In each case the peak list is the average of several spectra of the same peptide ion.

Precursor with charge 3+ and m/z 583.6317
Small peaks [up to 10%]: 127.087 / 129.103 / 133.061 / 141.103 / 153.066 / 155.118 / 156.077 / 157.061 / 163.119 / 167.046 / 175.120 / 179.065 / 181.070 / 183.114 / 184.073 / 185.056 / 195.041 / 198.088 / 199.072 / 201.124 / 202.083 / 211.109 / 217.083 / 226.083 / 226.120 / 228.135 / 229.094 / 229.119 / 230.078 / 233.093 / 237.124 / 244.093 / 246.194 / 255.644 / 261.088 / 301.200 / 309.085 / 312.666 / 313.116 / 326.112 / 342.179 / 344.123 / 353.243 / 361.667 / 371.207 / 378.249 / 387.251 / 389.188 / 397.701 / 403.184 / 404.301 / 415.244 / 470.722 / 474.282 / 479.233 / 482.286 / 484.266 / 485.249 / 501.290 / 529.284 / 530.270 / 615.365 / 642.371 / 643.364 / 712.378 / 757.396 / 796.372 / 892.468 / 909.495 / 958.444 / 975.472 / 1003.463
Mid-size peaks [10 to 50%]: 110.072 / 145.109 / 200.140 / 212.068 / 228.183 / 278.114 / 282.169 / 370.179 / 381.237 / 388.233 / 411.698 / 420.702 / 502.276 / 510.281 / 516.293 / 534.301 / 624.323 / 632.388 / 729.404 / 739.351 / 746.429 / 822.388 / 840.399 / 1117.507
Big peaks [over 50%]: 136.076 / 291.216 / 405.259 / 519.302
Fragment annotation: 291.216 -> y1 +K[+144.1021], 405.259 -> y2 +N, 519.302 -> y3 +N, 632.388 -> y4 +I, 746.429 -> y5 +N, 909.495 -> y6 +Y, 282.169 -> b1 +[+144.1021]-H, 381.237 -> b2 +V, 510.281 -> b3 +E, 255.644 -> b3++, 624.323 -> b4 +N, 312.666 -> b4++, 739.351 -> b5 +D, 370.179 -> b5++, 840.399 -> b6 +T, 420.702 -> b6++, 1003.463 -> b7 +Y, 1117.507 -> b8 +N, 387.251 -> y2-H2O, 388.233 -> y2-NH3, 501.290 -> y3-H2O, 502.276 -> y3-NH3, 615.365 -> y4-NH3, 729.404 -> y5-NH3, 892.468 -> y6-NH3, 361.667 -> b5-NH3++, 822.388 -> b6-H2O, 411.698 -> b6-H2O++, 353.243 -> a2, 482.286 -> a3, 975.472 -> a7, 199.072 -> DT-H2O internal, 200.140 -> NI-CO internal, 201.124 -> VE-CO internal, 202.083 -> ND-CO internal, 211.109 -> VE-H2O internal, 217.083 -> DT internal, 226.083 -> EN-H2O internal, 228.135 -> NI internal, 229.094 -> NN internal, 229.119 -> VE internal, 230.078 -> ND internal, 244.093 -> EN internal, 278.114 -> YN internal, 342.179 -> NIN internal, 110.072 -> immonium H, 136.076 -> immonium Y, 145.109 -> whole tag
Sequences that fit: {"[+144.1021]-HVENDTYNINNK[+144.1021]": "99%"}
Modifications: an iTRAQ 4-plex tag on the N-terminus and an iTRAQ 4-plex tag on K12; Chemical formula: C69[13C]6H117N21[15N]2O25; Intensity explained: 76%; Residues the ladder does not order: none

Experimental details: Source organism: Plasmodium falciparum. Peptides were fragmented with HCD.